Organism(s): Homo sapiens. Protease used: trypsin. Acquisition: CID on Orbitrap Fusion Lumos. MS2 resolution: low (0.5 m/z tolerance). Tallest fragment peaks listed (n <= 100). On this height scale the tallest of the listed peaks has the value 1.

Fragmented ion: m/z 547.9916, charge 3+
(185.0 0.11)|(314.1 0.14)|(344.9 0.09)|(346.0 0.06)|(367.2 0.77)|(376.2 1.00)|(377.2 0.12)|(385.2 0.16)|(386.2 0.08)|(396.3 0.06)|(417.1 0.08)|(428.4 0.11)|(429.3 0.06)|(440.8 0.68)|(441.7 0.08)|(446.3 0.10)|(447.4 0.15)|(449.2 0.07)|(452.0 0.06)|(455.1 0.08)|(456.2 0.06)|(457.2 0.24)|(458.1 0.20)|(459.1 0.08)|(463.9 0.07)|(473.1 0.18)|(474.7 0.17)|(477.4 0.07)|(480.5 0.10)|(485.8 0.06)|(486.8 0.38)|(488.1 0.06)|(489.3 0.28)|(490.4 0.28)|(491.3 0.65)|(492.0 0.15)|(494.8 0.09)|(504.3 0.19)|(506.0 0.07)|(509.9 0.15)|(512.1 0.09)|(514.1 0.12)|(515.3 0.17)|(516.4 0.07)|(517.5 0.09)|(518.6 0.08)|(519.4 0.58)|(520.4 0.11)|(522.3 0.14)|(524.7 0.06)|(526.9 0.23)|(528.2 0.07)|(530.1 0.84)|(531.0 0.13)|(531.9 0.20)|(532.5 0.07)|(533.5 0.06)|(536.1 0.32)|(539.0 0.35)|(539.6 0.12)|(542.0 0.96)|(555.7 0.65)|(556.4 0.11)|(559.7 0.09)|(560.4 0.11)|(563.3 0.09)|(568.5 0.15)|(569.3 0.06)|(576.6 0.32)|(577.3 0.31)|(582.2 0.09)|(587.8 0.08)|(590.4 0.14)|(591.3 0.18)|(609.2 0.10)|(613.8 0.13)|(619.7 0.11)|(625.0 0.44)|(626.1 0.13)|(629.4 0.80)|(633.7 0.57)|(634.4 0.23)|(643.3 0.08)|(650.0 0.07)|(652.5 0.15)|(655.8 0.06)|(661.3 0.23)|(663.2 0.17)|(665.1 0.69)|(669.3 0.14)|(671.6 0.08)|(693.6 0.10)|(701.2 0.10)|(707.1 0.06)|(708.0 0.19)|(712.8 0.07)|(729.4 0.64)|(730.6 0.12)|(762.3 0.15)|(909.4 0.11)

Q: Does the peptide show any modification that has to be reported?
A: Yes (a TMT 6/10/11-plex tag on K9 and a TMT 6/10/11-plex tag on K10).

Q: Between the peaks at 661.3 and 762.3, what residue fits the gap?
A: The two peaks differ by 101.0; this matches threonine (T), residue mass 101.0.

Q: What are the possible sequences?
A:
* ALEAFETFK(tmt)K(tmt) (prob. 0.99)

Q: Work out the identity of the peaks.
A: 185.0 b2 | 314.1 b3 | 367.2 b4-H2O or y2(2+) | 376.2 y1 | 377.2 y1 M+1 | 385.2 b4 | 440.8 y3(2+) | 455.1 b8(2+) | 486.8 y8(3+) | 491.3 y4(2+) | 542.0 p-H2O(3+) | 555.7 y5(2+) | 629.4 y6(2+) | 633.7 b9(2+) | 661.3 b6 | 665.1 y7(2+) | 729.4 y8(2+) | 762.3 b7 | 909.4 b8

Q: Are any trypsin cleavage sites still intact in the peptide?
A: 1 (after K9).

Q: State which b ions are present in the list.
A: b2, b3, b4, b6, b7, b8 and b9.

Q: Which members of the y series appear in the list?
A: y1, y3, y4, y5, y6, y7 and y8.